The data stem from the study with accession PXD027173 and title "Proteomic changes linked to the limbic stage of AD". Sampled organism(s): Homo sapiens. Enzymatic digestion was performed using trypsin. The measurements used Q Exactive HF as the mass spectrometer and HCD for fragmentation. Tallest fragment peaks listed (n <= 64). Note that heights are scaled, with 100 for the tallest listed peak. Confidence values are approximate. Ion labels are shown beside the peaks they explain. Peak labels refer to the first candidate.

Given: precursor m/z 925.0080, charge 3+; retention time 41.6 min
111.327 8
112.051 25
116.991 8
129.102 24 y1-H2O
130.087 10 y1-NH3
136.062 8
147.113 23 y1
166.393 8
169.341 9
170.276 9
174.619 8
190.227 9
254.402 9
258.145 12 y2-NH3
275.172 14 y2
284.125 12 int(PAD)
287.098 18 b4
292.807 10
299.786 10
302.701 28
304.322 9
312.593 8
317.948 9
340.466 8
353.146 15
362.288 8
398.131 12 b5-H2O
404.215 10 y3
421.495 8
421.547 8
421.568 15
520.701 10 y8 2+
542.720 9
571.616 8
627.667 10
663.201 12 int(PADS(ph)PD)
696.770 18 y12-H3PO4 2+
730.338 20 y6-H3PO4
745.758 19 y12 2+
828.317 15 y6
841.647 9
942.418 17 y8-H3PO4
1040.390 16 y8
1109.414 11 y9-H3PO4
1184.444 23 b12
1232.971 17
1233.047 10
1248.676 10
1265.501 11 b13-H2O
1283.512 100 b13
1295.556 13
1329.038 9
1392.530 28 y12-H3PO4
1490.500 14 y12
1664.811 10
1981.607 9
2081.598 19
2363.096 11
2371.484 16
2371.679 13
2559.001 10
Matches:
1. GGGDEESGEHTQVPADS(ph)PDS(ph)QEEQK (0.90)
Modified residues: phosphorylation on S17 and phosphorylation on S20
Chemical formula: C103H159N31O55P2
Theoretical neutral mass: 2772.0073 Da
Backbone bonds with an ion: 8 of 24
Source protein: A-kinase anchor protein 12 (AKAP12, Q02952)